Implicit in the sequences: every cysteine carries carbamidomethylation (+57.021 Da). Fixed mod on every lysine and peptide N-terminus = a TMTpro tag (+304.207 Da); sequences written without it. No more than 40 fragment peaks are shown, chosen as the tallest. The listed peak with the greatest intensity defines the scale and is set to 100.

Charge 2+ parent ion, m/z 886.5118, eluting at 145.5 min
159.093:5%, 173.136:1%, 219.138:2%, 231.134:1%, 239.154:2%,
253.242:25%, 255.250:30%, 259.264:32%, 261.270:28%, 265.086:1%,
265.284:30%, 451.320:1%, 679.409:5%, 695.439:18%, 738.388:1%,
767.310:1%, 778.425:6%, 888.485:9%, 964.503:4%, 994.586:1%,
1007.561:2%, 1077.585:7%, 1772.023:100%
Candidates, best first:
1. SLTGDWIPFK - 0.90
Formula: C72[13C]14H132N14[15N]4O21
Calculated monoisotopic mass: 1771.0166 Da
Matched intensity: 45%
Bond coverage: 4 of 9
Neutral mass: 1771.009 Da
Order not shown by the fragments: S1-D5, P8-F9
Peak annotations:
159.093 → imm W
451.320 → y1
695.439 → y3
778.425 → b5
964.503 → b6
1077.585 → b7
1772.023 → precursor

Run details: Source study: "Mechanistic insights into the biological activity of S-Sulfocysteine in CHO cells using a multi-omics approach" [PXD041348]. The sample material stems from Cricetulus griseus. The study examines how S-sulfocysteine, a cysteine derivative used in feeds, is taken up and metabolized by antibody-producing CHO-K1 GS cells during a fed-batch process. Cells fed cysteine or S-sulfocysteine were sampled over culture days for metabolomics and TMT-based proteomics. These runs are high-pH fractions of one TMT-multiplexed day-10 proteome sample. Recorded for this sample: run type: fraction series; strain: CHO-K1 GS; material: cells; extract: tryptic peptides, high pH reversed-phase fraction; fraction: fraction 4. The proteins had been digested by trypsin. Note that the instrument was timsTOF Pro.